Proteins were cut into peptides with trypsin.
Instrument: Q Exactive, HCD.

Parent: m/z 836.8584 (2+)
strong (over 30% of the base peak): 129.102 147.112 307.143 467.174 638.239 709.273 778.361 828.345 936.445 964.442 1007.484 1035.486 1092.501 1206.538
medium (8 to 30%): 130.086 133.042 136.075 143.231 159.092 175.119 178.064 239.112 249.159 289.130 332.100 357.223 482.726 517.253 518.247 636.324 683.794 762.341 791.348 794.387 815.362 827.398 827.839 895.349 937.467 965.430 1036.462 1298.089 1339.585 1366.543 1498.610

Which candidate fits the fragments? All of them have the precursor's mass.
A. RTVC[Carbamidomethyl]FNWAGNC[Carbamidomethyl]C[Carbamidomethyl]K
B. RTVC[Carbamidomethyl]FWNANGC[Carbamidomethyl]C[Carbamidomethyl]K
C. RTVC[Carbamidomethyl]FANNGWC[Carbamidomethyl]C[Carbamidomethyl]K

Chosen: A (RTVC[Carbamidomethyl]FNWAGNC[Carbamidomethyl]C[Carbamidomethyl]K).

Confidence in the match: 99%
Peak annotations: 467.174 (y_3), 828.345 (parent-NH3 2+), 1035.486 (b_8), 307.143 (y_2), 778.361 (b_6), 964.442 (b_7), 638.239 (y_5), 129.102 (y_1-H2O), 936.445 (a_7), 1007.484 (a_8), 709.273 (y_6), 1092.501 (b_9), 1206.538 (b_10), 147.112 (y_1), 133.042 (imm(C(cam))), 159.092 (imm(W)), 357.223 (b_3), 683.794 (b_11 2+), 130.086 (y_1-NH3), 332.100 (int(GNC[Carbamidomethyl])), 289.130 (y_2-H2O), 827.839 (parent-H2O 2+), 895.349 (y_7), 517.253 (b_4), 1498.610 (y_12-H2O), 482.726 (b_7 2+), 518.247 (b_8 2+)